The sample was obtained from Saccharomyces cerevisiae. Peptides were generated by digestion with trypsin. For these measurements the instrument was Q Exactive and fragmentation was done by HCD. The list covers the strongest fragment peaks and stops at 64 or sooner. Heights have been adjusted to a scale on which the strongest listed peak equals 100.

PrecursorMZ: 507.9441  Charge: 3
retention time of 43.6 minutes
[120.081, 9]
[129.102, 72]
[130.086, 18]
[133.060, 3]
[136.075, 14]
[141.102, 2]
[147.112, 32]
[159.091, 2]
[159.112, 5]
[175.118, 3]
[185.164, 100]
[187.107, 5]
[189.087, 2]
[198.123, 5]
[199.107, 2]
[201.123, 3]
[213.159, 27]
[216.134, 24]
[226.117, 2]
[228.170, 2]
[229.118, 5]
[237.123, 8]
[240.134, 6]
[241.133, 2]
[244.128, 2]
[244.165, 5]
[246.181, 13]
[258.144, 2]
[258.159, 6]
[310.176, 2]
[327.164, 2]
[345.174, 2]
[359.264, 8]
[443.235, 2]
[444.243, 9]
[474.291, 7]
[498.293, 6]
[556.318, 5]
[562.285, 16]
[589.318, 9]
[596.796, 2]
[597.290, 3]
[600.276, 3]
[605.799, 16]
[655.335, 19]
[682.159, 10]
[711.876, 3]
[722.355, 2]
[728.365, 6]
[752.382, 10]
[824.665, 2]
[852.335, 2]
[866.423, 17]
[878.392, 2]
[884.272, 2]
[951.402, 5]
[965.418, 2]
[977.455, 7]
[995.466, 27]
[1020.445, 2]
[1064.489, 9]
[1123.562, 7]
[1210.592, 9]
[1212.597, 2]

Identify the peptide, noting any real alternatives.
VIVSKENYDDLVK (99%)

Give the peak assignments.
a2+	185.16
y1-H2O+	129.10
y1+	147.11
y8+	995.47
b2+	213.16
internal SK	216.13
y11++	655.34
y1-NH3+	130.09
y7+	866.42
y10++	605.80
y9++	562.29
Y immonium	136.08
y2+	246.18
y6+	752.38
internal VSKE	444.24
y10+	1210.59
y5+	589.32
y3+	359.26
y8-H2O+	977.46
y9+	1123.56
y4+	474.29
internal KE-H2O	240.13
internal VS-CO	159.11
internal VS	187.11
internal SK-H2O	198.12
internal DL	229.12
internal DL-CO	201.12
y12++	711.88
y10-NH3++	597.29
internal SKE-H2O	327.16
y10-H2O++	596.80
y2-H2O+	228.17
internal KE	258.14
internal SKE	345.17

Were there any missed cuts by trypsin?
1, on the C-terminal side of K5.

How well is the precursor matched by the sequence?
Since the calculated m/z is 507.9435, the error works out to +1.2 ppm.